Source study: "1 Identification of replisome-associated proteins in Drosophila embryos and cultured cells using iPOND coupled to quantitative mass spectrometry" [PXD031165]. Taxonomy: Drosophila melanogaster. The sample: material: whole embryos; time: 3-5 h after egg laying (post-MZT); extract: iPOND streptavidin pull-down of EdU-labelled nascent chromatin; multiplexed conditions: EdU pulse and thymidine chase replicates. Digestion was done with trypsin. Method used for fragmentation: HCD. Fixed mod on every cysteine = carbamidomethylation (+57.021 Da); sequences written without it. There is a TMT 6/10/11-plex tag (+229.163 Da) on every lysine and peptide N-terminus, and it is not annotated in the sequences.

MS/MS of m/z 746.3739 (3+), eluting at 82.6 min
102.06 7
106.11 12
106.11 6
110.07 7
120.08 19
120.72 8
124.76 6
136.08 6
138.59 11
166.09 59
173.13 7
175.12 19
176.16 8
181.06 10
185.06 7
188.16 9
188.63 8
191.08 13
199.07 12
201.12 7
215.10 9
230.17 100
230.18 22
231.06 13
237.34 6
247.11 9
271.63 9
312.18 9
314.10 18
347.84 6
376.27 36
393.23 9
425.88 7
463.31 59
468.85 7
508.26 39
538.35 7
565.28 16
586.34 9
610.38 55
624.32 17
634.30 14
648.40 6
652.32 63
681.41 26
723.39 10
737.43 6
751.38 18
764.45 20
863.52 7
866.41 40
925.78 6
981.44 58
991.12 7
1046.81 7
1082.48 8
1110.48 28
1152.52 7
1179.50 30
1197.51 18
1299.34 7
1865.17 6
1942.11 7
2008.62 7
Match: YDGSVDDESIVM[Oxidation]AFSK (confident)
Modifications: oxidation on M12; Elemental formula: C92[13C]8H155N19[15N]2O34S; Mass error: +1.1 ppm; Explained intensity: 67%; Backbone bonds with an ion: 13 of 15; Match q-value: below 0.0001; Source protein: DNA topoisomerase 2 (Top2, P15348); Position in protein: 620-635; Taxon: Drosophila melanogaster; Precursor neutral mass: 2236.100 Da; Order not fixed by the main ion series: I10-M12
Explained peaks: 102.06 = imm. E | 120.08 = imm. F | 136.08 = imm. Y | 173.13 = int. SI-CO | 201.12 = int. SI | 215.10 = int. VD | 230.17 = whole tag | 231.06 = int. DD | 247.11 = int. VM[Oxidation] | 376.27 = y1 | 393.23 = b1 | 463.31 = y2 | 508.26 = b2 | 565.28 = b3 | 610.38 = y3 | 624.32 = a4 | 634.30 = b4-H2O | 652.32 = b4 | 681.41 = y4 | 723.39 = a5 | 751.38 = b5 | 764.45 = y5-CH4SO | 863.52 = y6-CH4SO | 866.41 = b6 | 981.44 = b7 | 1082.48 = a8 | 1110.48 = b8 | 1179.50 = b9-H2O | 1197.51 = b9